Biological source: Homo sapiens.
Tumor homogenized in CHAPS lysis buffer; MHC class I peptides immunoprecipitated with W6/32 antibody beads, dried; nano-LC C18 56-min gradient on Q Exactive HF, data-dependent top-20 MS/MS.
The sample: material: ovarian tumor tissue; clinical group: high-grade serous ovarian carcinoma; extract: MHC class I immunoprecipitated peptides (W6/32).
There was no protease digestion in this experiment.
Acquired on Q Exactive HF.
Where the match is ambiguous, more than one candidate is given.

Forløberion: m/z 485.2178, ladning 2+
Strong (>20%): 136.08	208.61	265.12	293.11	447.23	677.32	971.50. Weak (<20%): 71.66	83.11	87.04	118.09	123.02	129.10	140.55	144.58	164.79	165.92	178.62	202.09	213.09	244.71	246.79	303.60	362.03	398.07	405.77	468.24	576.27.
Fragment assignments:
mz,ion
447.23,y5
576.27,y6 +E
677.32,y7 +T
293.11,b2 +YE
265.12,a2
136.08,immonium Y
Assignment: YETEGSRGA
Estimated probability: 0.90
Molecular formula: C39H60N12O17; Calculated monoisotopic mass: 968.4199 Da; Precursor error: +1.1 ppm; Backbone bonds with an ion: 3 of 8; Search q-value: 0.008; Measured neutral mass: 968.421 Da